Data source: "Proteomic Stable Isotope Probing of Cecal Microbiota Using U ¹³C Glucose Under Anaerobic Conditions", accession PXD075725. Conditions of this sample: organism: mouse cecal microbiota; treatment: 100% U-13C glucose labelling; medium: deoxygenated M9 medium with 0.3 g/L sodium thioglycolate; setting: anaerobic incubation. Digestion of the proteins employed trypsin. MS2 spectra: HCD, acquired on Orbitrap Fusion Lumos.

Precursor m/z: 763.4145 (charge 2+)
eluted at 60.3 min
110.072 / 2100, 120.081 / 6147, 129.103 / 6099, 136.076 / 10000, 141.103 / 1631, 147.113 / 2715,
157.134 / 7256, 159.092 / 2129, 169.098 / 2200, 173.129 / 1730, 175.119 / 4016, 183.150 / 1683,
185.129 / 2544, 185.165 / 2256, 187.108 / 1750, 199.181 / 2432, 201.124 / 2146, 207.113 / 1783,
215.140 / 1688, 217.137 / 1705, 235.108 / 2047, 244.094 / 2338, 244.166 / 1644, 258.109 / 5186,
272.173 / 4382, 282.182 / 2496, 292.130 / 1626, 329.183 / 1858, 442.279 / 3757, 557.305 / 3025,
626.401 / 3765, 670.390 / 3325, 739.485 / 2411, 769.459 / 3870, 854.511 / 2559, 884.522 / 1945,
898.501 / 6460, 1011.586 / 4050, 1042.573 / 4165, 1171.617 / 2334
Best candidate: AIDNTLEVIDAVPR
Reliability: 99%
Modifications: none | Theoretical neutral mass: 1524.8148 Da | Share of listed intensity explained: 35% | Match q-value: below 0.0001 | Observed mass: 1524.814 Da | Residues whose order the peaks leave open: A1-I2, D3-T5, A11-V12
Matched peaks: 157.134 = a2, 175.119 = y1, 185.129 = b2, 272.173 = y2, 329.183 = internal NTL, 442.279 = y4, 557.305 = y5, 670.390 = y6, 769.459 = y7, 898.501 = y8, 1011.586 = y9